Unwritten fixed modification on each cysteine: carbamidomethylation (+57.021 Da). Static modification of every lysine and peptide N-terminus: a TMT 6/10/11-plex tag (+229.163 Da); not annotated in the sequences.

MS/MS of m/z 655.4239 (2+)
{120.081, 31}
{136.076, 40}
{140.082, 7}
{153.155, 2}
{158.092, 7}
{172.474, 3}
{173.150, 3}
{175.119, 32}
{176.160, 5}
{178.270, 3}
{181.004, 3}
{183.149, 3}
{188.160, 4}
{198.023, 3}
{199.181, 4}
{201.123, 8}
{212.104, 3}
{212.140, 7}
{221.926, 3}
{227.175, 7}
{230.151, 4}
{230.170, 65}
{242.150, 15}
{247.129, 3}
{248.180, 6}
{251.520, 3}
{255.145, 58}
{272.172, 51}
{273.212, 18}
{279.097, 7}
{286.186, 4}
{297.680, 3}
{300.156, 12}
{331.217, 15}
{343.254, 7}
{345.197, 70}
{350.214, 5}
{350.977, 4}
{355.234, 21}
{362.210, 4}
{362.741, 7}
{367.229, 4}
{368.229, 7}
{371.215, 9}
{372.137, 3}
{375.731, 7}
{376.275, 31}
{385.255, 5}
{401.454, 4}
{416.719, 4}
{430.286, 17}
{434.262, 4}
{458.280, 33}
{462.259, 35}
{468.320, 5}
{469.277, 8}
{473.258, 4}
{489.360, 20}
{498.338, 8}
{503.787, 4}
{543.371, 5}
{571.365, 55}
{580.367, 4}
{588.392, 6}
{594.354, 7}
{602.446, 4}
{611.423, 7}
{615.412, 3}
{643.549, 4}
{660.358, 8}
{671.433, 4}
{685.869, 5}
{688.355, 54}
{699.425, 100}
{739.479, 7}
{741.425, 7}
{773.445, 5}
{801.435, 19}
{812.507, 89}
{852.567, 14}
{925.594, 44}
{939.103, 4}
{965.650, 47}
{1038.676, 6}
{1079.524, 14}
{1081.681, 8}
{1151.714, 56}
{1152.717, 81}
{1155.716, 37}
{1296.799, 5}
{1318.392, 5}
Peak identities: y(1) = 175.119, y(2) = 272.172, y(3) = 385.255, y(4) = 498.338, y(7) = 739.479, b(1) = 343.254, b(3) = 571.365, b(6) = 812.507, b(7) = 925.594, b(8) = 1038.676, y(1)-NH3 = 158.092, y(2)-NH3 = 255.145, y(3)-NH3 = 368.229, a(3) = 543.371, int(IAG) = 242.150, int(IAGL) = 355.234, cleaved tag = 230.170
Peptide call: LVEIAGLIPR, 0.60 or LVIEAGLIPR, 0.15

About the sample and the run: This one is from Homo sapiens. Conditions of this sample: material: lung tissue; clinical group: never-smoker lung adenocarcinoma without EGFR or ALK alteration; extract: tryptic peptides, high-pH reversed-phase fraction, global proteome; fraction: 11. Peptides were produced with trypsin as the protease. Acquisition: HCD on Q Exactive.